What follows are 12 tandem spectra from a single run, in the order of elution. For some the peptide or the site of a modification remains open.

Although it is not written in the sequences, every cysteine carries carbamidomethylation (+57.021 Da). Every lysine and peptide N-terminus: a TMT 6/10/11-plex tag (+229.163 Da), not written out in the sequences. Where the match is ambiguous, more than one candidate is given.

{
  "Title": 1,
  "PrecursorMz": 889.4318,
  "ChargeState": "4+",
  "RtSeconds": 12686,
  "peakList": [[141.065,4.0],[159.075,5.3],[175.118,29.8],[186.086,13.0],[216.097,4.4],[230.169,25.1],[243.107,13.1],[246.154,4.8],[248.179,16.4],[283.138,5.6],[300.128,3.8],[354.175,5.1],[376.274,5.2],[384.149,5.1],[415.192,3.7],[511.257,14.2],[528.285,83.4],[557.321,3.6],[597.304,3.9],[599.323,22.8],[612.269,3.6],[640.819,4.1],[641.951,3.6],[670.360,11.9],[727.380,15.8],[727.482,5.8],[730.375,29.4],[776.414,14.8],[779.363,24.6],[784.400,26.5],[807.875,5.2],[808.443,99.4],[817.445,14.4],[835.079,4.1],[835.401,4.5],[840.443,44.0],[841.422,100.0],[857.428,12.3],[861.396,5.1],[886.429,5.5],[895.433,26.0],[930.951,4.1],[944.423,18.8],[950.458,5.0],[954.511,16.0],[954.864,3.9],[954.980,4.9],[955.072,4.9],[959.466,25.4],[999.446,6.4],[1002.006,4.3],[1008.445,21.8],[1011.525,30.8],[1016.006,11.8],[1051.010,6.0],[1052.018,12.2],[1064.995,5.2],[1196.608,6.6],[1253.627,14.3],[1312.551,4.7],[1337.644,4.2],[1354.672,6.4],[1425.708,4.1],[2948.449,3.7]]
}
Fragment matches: 175.12 y1, 246.15 y2, 528.29 y5, 599.32 y6, 670.36 y7, 727.38 y8, 784.40 y9, 841.42 y10, 954.51 y11, 1011.53 y12, 1196.61 y14, 1253.63 y15, 1354.67 y16, 1425.71 y17, 779.36 b12^2, 807.88 b13^2, 944.42 b16^2, 1008.45 b18^2, 1065.00 b19^2, 511.26 y5-NH3, 1337.64 y16-NH3, 727.48 b3-H3PO4, 730.38 b12-H3PO4^2, 895.43 b16-H3PO4^2, 930.95 b17-H3PO4^2, 959.47 b18-H3PO4^2, 999.45 b18-H2O^2, 1016.01 b19-H3PO4^2, 141.07 int. GT-H2O, 159.08 int. GT, 186.09 int. GQ, 216.10 int. GGT, 243.11 int. GGQ, 283.14 int. PGQ, 300.13 int. GGQG, 354.18 int. APGQ, 230.17 tag ion
Candidate peptides: {"AKS[+79.9663]GDGGTSSGNGTGDAGLATGGQGLGGGAAPGQAR via the M+1 peak": "30%", "AKSGDGGTSS[+79.9663]GNGTGDAGLATGGQGLGGGAAPGQAR via the M+1 peak": "25%", "AKSGDGGTS[+79.9663]SGNGTGDAGLATGGQGLGGGAAPGQAR via the M+1 peak": "25%", "AKSGDGGT[+79.9663]SSGNGTGDAGLATGGQGLGGGAAPGQAR via the M+1 peak": "15%"}
Positional isomers that this scan does not fully resolve.
Measured neutral mass: 3553.698 Da (M+1 peak)

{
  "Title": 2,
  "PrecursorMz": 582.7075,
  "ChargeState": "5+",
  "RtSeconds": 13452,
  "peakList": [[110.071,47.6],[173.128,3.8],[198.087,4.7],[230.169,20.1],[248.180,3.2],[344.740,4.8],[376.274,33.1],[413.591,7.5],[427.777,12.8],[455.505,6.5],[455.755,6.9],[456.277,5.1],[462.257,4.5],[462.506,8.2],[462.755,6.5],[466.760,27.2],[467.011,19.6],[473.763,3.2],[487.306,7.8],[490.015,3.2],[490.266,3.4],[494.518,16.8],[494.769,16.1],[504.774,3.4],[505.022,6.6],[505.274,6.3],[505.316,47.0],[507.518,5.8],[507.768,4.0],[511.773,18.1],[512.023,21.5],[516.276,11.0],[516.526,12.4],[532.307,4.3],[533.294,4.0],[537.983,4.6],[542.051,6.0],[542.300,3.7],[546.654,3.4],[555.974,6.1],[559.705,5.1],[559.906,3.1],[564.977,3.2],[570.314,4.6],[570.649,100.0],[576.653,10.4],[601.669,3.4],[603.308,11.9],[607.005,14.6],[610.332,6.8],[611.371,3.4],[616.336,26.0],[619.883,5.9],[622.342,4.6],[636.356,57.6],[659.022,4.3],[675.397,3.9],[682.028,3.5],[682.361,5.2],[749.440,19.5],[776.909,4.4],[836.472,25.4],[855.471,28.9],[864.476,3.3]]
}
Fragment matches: 376.27 y1, 505.32 y2, 636.36 y3, 749.44 y4, 836.47 y5, 344.74 b2^2, 603.31 b11^3, 487.31 y2-H2O, 473.76 y6-H2O^2, 427.78 b4-H3PO4^2, 619.88 b7-H3PO4^2, 855.47 b11-H3PO4^2, 110.07 imm(H), 230.17 tag ion
Candidate peptides: {"KTPS[+79.9663]LRDQPMDHQSLMEK via the M+1 peak": "80%", "KT[+79.9663]PSLRDQPMDHQSLMEK via the M+1 peak": "15%"}
Positional isomers that this scan does not fully resolve.
Measured neutral mass: 2908.501 Da (M+1 peak)

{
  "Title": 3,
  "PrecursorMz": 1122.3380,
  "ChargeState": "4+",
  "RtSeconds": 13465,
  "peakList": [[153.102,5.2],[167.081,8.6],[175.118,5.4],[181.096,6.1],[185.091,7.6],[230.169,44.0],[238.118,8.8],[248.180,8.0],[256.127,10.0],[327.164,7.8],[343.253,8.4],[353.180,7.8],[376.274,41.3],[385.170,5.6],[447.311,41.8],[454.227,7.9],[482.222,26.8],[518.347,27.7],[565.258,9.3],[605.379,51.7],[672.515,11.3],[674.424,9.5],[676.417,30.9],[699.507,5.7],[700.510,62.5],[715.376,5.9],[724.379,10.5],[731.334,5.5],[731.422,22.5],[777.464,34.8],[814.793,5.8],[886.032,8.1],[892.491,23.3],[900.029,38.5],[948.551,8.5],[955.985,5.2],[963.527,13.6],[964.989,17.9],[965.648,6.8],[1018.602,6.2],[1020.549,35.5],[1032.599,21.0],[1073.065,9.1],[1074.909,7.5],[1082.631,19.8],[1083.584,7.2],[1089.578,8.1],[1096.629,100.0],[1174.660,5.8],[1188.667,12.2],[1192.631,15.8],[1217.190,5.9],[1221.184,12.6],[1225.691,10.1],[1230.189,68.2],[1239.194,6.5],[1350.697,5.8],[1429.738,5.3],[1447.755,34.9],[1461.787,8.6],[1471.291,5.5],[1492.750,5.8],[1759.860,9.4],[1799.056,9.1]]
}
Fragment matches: 376.27 y1, 447.31 y2, 518.35 y3, 605.38 y4, 676.42 y5, 777.46 y6, 892.49 y7, 963.53 y8, 1020.55 y9, 1192.63 y11, 1350.70 y13, 1447.76 y14, 724.38 y14^2, 964.99 y19^2, 343.25 b1, 700.51 b2, 965.65 b5, 674.42 b8^2, 1799.06 b12, 900.03 b12^2, 948.55 b13^2, 1032.60 b15^2, 1096.63 b16^2, 731.42 b16^3, 1188.67 b18^2, 1429.74 y14-H2O, 715.38 y14-H2O^2, 955.99 y19-H2O^2, 1230.19 b19-H3PO4^2, 672.52 a2, 167.08 int. PS-H2O, 185.09 int. PS, 238.12 int. PSA-H2O, 256.13 int. PSA, 327.16 int. PSAA, 353.18 int. PPSA, 385.17 int. PSAE, 482.22 int. PPSAE, 230.17 tag ion
Candidate peptides: {"LKPPAPERPPQEPPAQPST[+79.9663]PPSAEPSAATGADTASAAK via the M+1 peak": "80%", "LKPPAPERPPQEPPAQPSTPPS[+79.9663]AEPSAATGADTASAAK via the M+1 peak": "15%", "LKPPAPERPPQEPPAQPS[+79.9663]TPPSAEPSAATGADTASAAK via the M+1 peak": "5%"}
Positional isomers that this scan does not fully resolve.
Measured neutral mass: 4485.323 Da (M+1 peak)

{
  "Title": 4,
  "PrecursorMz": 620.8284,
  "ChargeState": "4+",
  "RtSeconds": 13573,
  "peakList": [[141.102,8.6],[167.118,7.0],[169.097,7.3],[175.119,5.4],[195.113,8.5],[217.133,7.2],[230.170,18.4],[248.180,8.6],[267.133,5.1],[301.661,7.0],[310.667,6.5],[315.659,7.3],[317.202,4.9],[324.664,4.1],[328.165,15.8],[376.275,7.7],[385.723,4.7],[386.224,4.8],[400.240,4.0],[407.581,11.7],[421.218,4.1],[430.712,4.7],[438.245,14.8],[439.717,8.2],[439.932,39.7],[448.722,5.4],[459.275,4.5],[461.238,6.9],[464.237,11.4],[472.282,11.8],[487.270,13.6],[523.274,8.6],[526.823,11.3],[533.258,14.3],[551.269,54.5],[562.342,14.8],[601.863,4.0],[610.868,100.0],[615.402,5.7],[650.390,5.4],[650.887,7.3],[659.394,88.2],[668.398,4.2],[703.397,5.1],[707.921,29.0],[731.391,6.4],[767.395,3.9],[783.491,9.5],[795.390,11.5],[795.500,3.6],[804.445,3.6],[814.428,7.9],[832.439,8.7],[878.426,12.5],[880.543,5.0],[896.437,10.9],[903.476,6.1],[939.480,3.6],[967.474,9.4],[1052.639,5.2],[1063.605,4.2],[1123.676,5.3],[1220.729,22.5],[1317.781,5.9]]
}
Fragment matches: 175.12 y1, 317.20 b1, 464.24 b2, 551.27 b3, 795.39 b5, 896.44 b6, 967.47 b7, 438.25 y4-H3PO4, 795.50 y5-H3PO4, 1052.64 y8-H3PO4, 526.82 y8-H3PO4^2, 1123.68 y9-H3PO4, 562.34 y9-H3PO4^2, 1220.73 y10-H3PO4, 610.87 y10-H3PO4^2, 1317.78 y11-H3PO4, 659.39 y11-H3PO4^2, 707.92 y12-H3PO4^2, 400.24 b2-CH4SO, 487.27 b3-CH4SO, 533.26 b3-H2O, 731.39 b5-CH4SO, 832.44 b6-CH4SO, 878.43 b6-H2O, 903.48 b7-CH4SO, 523.27 a3, 767.40 a5, 939.48 a7, 141.10 int. AP-CO, 167.12 int. PP-CO, 169.10 int. AP, 195.11 int. PP, 615.40 int. GTVK, 783.49 int. PAGTVK, 230.17 tag ion
Candidate peptides: {"SM[+15.9949]SPFTAPPPAGTVKPPS[+79.9663]R via the M+1 peak": "98%"}
Measured neutral mass: 2479.284 Da (M+1 peak)

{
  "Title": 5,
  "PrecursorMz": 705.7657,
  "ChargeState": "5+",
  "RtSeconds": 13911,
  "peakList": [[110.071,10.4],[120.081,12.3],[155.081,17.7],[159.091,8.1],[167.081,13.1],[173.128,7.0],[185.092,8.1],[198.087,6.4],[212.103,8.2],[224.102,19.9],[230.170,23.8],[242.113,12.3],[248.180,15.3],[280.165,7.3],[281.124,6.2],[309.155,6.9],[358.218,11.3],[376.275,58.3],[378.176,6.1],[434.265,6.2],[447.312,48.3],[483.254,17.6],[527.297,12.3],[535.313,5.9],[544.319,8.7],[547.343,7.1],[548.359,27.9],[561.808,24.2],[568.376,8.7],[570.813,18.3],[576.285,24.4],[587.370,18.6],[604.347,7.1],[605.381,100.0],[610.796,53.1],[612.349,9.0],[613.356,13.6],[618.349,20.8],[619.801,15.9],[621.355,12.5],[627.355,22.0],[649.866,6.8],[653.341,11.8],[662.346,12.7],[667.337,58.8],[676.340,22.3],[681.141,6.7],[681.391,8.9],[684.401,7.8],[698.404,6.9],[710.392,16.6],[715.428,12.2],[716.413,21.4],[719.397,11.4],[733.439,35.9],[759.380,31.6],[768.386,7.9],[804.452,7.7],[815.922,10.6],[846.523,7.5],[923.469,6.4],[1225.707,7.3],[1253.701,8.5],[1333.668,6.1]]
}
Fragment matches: 376.28 y1, 447.31 y2, 548.36 y3, 605.38 y4, 733.44 y5, 846.52 y6, 544.32 y9^2, 621.36 y11^2, 649.87 y12^2, 483.25 b6^2, 576.29 b8^2, 619.80 b9^2, 676.34 b10^2, 768.39 b12^2, 587.37 y4-H2O, 715.43 y5-H2O, 716.41 y5-NH3, 358.22 y5-H2O^2, 535.31 y9-H2O^2, 612.35 y11-H2O^2, 568.38 b3-H3PO4, 434.27 b6-H3PO4^2, 527.30 b8-H3PO4^2, 570.81 b9-H3PO4^2, 610.80 b9-H2O^2, 1253.70 b10-H3PO4, 1333.67 b10-H2O, 627.36 b10-H3PO4^2, 667.34 b10-H2O^2, 719.40 b12-H3PO4^2, 759.38 b12-H2O^2, 815.92 b13-H2O^2, 804.45 b14-H3PO4^2, 923.47 b16-H2O^2, 155.08 int. GP, 167.08 int. PS-H2O, 185.09 int. PS, 212.10 int. GPG, 224.10 int. PGS-H2O, 242.11 int. PGS, 309.16 int. GPGP, 230.17 tag ion
Candidate peptides: {"RLS[+79.9663]LGEGESLPSLGGTM[+15.9949]GSAGPGPGSLQGTAK via the M+1 peak": "98%"}
Measured neutral mass: 3523.792 Da (M+1 peak)

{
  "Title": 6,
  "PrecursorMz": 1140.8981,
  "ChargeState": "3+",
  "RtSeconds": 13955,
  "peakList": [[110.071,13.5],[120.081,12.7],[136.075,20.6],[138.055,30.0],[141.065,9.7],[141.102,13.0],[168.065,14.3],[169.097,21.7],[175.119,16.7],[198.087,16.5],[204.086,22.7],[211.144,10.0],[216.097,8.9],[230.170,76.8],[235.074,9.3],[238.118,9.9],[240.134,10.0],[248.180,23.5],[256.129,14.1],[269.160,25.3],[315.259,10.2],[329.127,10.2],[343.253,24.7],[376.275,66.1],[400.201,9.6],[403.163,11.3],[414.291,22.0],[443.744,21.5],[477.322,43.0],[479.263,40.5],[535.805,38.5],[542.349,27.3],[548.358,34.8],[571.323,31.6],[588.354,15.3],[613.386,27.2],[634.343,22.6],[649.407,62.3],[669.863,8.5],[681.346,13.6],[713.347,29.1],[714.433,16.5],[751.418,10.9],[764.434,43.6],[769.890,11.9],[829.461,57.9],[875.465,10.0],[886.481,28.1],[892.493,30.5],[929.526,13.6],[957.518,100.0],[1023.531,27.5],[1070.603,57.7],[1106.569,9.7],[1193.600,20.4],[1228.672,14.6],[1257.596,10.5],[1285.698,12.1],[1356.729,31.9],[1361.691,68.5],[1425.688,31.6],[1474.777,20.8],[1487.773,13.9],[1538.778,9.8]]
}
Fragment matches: 376.28 y1, 477.32 y2, 548.36 y3, 649.41 y4, 764.43 y5, 892.49 y6, 1023.53 y7, 1257.60 y9, 1425.69 y11, 713.35 y11^2, 1538.78 y12, 769.89 y12^2, 343.25 b1, 414.29 b2, 542.35 b3, 613.39 b4, 714.43 b5, 829.46 b6, 886.48 b7, 957.52 b8, 1070.60 b9, 1228.67 b11, 1285.70 b12, 1356.73 b13, 1487.77 b14, 875.47 y6-NH3, 1106.57 y8-CH4SO, 1193.60 y9-CH4SO, 1361.69 y11-CH4SO, 681.35 y11-CH4SO^2, 1474.78 y12-CH4SO, 315.26 a1, 929.53 a8, 141.10 int. PA-CO, 169.10 int. PA, 198.09 int. ASG-H2O, 211.14 int. LP, 216.10 int. ASG, 235.07 int. SM[+15.9949], 238.12 int. PAS-H2O, 256.13 int. PAS, 403.16 int. PASM[+15.9949], 230.17 tag ion
Candidate peptides: {"IAQATDGALASGAMGT[+79.9663]GVLPASM[+15.9949]MQDTATK via the M+1 peak": "95%"}
Measured neutral mass: 3419.672 Da (M+1 peak)

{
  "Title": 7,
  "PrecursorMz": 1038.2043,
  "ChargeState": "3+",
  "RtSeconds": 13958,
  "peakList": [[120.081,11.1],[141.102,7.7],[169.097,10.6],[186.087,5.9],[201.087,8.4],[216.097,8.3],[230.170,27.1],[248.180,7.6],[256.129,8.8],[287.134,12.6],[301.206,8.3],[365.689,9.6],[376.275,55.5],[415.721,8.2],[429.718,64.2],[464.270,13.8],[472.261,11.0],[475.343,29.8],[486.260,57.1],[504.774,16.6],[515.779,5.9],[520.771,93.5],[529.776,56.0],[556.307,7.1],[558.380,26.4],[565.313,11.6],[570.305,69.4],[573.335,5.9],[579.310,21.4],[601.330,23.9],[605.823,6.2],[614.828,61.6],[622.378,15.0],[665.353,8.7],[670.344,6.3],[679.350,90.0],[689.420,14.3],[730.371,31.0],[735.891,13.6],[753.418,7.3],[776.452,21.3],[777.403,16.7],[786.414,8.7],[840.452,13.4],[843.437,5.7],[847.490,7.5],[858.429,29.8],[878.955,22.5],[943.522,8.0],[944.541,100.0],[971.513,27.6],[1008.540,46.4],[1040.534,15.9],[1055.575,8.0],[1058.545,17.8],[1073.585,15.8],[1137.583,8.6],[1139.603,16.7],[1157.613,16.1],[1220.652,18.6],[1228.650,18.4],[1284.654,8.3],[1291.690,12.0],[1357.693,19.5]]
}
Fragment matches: 376.28 y1, 475.34 y2, 622.38 y3, 753.42 y4, 840.45 y5, 1008.54 y7, 504.77 y7^2, 1137.58 y8, 1284.65 y9, 301.21 b1, 464.27 b2, 601.33 b3, 730.37 b4, 365.69 b4^2, 858.43 b5, 429.72 b5^2, 971.51 b6, 486.26 b6^2, 1058.55 b7, 529.78 b7^2, 1157.61 b8, 579.31 b8^2, 1228.65 b9, 614.83 b9^2, 1357.69 b10, 679.35 b10^2, 735.89 b11^2, 786.41 b12^2, 843.44 b13^2, 878.96 b14^2, 558.38 y3-CH4SO, 689.42 y4-CH4SO, 776.45 y5-CH4SO, 847.49 y6-CH4SO, 944.54 y7-CH4SO, 1073.59 y8-CH4SO, 1220.65 y9-CH4SO, 1291.69 y10-CH4SO, 1040.53 b7-H2O, 520.77 b7-H2O^2, 1139.60 b8-H2O, 570.31 b8-H2O^2, 605.82 b9-H2O^2, 670.34 b10-H2O^2, 777.40 b12-H2O^2, 573.34 a3, 943.52 a6, 141.10 int. PA-CO, 169.10 int. PA, 186.09 int. NA, 201.09 int. AE, 216.10 int. TN, 256.13 int. PAS, 287.13 int. TNA, 120.08 imm(F), 230.17 tag ion
Candidate peptides: {"AYHEQLSVAEITNAAFEPASMM[+15.9949]VK via the M+1 peak": "98%"}
Measured neutral mass: 3111.591 Da (M+1 peak)

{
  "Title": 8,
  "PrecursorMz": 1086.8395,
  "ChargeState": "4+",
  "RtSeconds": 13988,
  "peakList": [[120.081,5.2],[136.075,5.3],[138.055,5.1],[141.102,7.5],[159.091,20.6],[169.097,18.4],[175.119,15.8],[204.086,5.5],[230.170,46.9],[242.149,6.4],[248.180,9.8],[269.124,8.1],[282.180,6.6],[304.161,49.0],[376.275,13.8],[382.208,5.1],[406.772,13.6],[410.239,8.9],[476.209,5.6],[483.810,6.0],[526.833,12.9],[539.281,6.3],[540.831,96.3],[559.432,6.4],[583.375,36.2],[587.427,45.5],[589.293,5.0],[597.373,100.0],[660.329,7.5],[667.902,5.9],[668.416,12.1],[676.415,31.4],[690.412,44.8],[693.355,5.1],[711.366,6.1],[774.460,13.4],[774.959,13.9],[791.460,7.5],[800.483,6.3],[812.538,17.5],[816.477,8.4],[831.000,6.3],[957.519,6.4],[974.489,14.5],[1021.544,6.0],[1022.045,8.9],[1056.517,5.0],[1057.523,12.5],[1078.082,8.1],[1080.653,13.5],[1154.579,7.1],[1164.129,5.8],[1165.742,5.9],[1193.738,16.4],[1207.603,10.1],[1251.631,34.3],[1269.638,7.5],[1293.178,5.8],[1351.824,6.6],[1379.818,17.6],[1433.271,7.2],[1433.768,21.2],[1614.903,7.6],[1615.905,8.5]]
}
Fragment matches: 175.12 y1, 304.16 y2, 476.21 y4, 589.29 y5, 660.33 y6, 974.49 y9, 587.43 b1, 812.54 b3, 406.77 b3^2, 483.81 b5^2, 1080.65 b6, 540.83 b6^2, 1193.74 b7, 597.37 b7^2, 1379.82 b8, 690.41 b8^2, 774.46 b10^2, 831.00 b11^2, 1057.52 y10-H3PO4, 1154.58 y11-H3PO4, 1251.63 y12-H3PO4, 957.52 y16-H3PO4^2, 1021.54 y17-H3PO4^2, 1078.08 y18-H3PO4^2, 1164.13 y20-H3PO4^2, 1433.27 y25-H3PO4^2, 559.43 a1, 1165.74 a7, 1351.82 a8, 141.10 int. PA-CO, 169.10 int. PA, 242.15 int. LQ, 269.12 int. PGN, 282.18 int. PAL, 382.21 int. PGNL, 410.24 int. PALQ, 539.28 int. PALQE, 120.08 imm(F), 159.09 imm(W), 230.17 tag ion, 774.96 b10^2 isotope, 1022.05 y17-H3PO4^2 isotope, 1433.77 y25-H3PO4^2 isotope
Candidate peptides: {"KPQPGNLWPALQETAIQASFKPPT[+79.9663]SNIALGDER via the M+2 peak": "90%", "KPQPGNLWPALQETAIQAS[+79.9663]FKPPTSNIALGDER via the M+2 peak": "5%"}
Positional isomers that this scan does not fully resolve.
Measured neutral mass: 4343.329 Da (M+2 peak)

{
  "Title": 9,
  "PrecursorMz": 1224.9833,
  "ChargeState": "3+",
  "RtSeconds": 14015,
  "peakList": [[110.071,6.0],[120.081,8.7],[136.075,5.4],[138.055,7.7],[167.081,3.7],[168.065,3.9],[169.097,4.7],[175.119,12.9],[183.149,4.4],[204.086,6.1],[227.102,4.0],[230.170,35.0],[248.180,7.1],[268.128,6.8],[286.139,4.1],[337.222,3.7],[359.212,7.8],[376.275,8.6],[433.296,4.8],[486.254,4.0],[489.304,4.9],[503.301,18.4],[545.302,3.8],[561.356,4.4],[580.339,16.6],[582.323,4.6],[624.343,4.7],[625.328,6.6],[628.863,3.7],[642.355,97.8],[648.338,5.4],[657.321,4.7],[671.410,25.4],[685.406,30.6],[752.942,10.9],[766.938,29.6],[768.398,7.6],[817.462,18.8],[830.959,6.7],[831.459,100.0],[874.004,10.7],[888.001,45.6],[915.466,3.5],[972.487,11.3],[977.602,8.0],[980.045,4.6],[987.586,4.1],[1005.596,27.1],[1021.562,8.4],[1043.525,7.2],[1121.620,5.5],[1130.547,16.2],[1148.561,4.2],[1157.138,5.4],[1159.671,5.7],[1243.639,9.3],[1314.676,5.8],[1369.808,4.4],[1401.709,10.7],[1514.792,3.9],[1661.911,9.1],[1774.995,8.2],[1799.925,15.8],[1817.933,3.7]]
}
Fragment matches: 175.12 y1, 545.30 y5, 642.36 y6, 359.21 b1, 648.34 b4, 1005.60 b5, 503.30 b5^2, 1159.67 b7, 580.34 b7^2, 628.86 b8^2, 1369.81 b9, 685.41 b9^2, 766.94 b10^2, 1661.91 b11, 831.46 b11^2, 1775.00 b12, 888.00 b12^2, 980.05 b14^2, 624.34 y6-H2O, 625.33 y6-NH3, 768.40 y8-H3PO4, 915.47 y9-H3PO4, 972.49 y10-H3PO4, 1043.53 y11-H3PO4, 1130.55 y12-H3PO4, 1243.64 y13-H3PO4, 1314.68 y14-H3PO4, 1401.71 y15-H3PO4, 1514.79 y16-H3PO4, 1799.93 y19-H3PO4, 987.59 b5-H2O, 1021.56 b15-H2O^2, 1121.62 b17-H2O^2, 1157.14 b18-H2O^2, 977.60 a5, 268.13 int. PST-H2O, 286.14 int. PST, 486.25 int. PSTLS, 657.32 int. PGPIYE, 120.08 imm(F), 136.08 imm(Y), 230.17 tag ion
Candidate peptides: {"ESTTKPGPIYELPSTLSAISAGFGS[+79.9663]PPTTAR via the M+1 peak": "90%"}
Measured neutral mass: 3671.928 Da (M+1 peak)

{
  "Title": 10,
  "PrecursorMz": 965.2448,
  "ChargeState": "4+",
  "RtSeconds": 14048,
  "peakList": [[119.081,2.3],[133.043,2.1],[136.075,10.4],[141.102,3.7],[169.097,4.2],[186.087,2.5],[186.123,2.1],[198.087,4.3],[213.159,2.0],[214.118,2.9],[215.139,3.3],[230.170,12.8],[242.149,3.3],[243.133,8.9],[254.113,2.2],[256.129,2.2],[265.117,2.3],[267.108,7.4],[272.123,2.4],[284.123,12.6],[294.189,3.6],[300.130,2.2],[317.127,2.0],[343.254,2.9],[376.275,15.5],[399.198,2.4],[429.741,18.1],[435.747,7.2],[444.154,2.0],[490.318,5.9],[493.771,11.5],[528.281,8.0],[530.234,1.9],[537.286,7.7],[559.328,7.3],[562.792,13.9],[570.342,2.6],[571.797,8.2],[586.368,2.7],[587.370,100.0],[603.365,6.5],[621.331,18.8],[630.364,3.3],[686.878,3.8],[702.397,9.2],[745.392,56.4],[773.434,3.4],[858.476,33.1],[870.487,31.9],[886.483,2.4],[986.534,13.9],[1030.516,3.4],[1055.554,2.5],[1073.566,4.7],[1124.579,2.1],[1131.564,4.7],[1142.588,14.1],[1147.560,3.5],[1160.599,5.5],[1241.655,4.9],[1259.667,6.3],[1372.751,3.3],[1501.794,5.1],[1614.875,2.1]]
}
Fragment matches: 376.28 y1, 490.32 y2, 587.37 y3, 294.19 y3^2, 702.40 y4, 773.43 y5, 870.49 y6, 435.75 y6^2, 1030.52 y7, 1131.56 y8, 343.25 b1, 559.33 b3, 630.36 b4, 745.39 b5, 858.48 b6, 986.53 b7, 1073.57 b8, 1160.60 b9, 1259.67 b10, 1372.75 b11, 1501.79 b12, 1614.88 b13, 570.34 y3-NH3, 1055.55 b8-H2O, 1142.59 b9-H2O, 1241.66 b10-H2O, 141.10 int. PA-CO, 169.10 int. PA, 186.09 int. GQ, 186.12 int. NV-CO, 213.16 int. VL, 214.12 int. NV, 215.14 int. IT, 242.15 int. IQ, 243.13 int. LE, 265.12 int. TY, 284.12 int. PAD, 300.13 int. GQN, 399.20 int. GQNV, 444.15 int. CPAD, 133.04 imm(C(cam)), 136.08 imm(Y), 230.17 tag ion
Candidate peptides: {"ITDADIQSSVLEIM[+15.9949]GQNVSTTYITCPADPNK via the M+2 peak": "95%"}
Measured neutral mass: 3856.950 Da (M+2 peak)

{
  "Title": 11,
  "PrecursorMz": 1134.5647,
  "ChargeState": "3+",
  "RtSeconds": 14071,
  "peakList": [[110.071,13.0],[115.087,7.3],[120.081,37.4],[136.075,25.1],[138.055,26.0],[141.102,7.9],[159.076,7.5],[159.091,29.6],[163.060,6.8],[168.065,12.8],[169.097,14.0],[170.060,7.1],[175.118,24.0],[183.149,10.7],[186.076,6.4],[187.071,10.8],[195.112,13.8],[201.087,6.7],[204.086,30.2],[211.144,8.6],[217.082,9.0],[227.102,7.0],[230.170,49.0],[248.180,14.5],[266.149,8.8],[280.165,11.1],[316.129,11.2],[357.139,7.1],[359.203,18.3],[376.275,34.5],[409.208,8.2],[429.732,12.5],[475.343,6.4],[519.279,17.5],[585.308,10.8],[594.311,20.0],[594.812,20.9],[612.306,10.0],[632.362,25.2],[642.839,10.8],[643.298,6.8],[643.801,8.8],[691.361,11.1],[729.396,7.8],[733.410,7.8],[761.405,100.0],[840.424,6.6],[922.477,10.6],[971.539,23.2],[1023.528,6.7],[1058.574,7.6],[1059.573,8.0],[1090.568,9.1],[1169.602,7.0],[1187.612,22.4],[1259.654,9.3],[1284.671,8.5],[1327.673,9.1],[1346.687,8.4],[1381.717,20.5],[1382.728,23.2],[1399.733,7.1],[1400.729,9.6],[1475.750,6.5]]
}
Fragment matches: 175.12 y1, 359.20 y3, 643.30 y13^2, 519.28 b3, 632.36 b4, 761.41 b5, 971.54 b7, 1058.57 b8, 1187.61 b9, 612.31 y6-H3PO4, 922.48 y10-H3PO4, 1090.57 y12-H3PO4, 594.31 y13-H3PO4^2, 1284.67 y14-H3PO4, 642.84 y14-H3PO4^2, 1381.72 y15-H3PO4, 691.36 y15-H3PO4^2, 1169.60 b9-H2O, 1327.67 b11-H2O, 733.41 a5, 141.10 int. PA-CO, 159.08 int. AS, 169.10 int. PA, 183.15 int. PL-CO, 195.11 int. PP, 201.09 int. EA, 211.14 int. PL, 217.08 int. SE, 227.10 int. EP, 266.15 int. PPA, 316.13 int. WE, 120.08 imm(F), 159.09 imm(W), 230.17 tag ion, 594.81 y13-H3PO4^2 isotope, 643.80 y13^2 isotope, 1059.57 b8 isotope, 1382.73 y15-H3PO4 isotope
Candidate peptides: {"SMALEPLSEASFWELPPPPAPAAAPSS[+79.9663]PSR via the M+2 peak": "75%", "SMALEPLSEASFWELPPPPAPAAAPS[+79.9663]SPSR via the M+2 peak": "15%"}
Positional isomers that this scan does not fully resolve.
Measured neutral mass: 3400.672 Da (M+2 peak)

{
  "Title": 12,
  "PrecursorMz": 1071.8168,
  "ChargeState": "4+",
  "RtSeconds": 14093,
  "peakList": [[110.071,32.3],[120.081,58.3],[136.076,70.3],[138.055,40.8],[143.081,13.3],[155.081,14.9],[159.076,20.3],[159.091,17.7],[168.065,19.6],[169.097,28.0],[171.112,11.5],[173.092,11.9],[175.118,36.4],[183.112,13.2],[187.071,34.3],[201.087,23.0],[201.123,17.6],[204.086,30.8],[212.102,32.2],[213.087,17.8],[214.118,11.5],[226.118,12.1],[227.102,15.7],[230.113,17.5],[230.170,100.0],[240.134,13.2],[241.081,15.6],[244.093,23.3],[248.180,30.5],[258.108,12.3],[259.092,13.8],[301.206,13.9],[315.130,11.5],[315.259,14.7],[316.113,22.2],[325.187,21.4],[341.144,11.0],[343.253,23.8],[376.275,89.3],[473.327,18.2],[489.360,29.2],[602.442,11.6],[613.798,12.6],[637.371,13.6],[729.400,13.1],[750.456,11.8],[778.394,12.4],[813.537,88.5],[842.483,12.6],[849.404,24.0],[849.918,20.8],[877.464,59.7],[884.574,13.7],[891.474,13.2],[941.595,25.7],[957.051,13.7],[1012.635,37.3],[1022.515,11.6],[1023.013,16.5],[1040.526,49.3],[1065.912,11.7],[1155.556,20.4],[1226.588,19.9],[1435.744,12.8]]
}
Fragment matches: 376.28 y1, 489.36 y2, 602.44 y3, 813.54 y5, 884.57 y6, 941.60 y7, 1012.64 y8, 778.39 b5, 877.46 b6, 1040.53 b7, 1155.56 b8, 1226.59 b9, 1022.52 b7-H2O, 226.12 int. GAP, 244.09 int. AGD, 315.13 int. AAGD, 316.11 int. DAE, 325.19 int. PNL, 120.08 imm(F), 136.08 imm(Y), 230.17 tag ion
Candidate peptides: {"TISSCVYDAETQLVTATVDQFAAGDAVNIAGAPNLLK via the M+2 peak": "85%"}
Measured neutral mass: 4283.238 Da (M+2 peak)

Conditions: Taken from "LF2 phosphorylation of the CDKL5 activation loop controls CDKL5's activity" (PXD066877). The sample analysed here came from Chlamydomonas reinhardtii. The study asks how the kinase CDKL5 (LF5) is activated by LF2 and how its loss changes cilia in Chlamydomonas. Purified flagella from wild type and lf5 mutant cells, along with CDKL5 mutant and rescued strains, were compared by TMT-labelled proteomics and phosphoproteomics. Each run holds a TMT mix of several strains. Sample details: method: TMT 6-plex, Q Exactive Plus. Protein cleavage by trypsin. These are HCD spectra.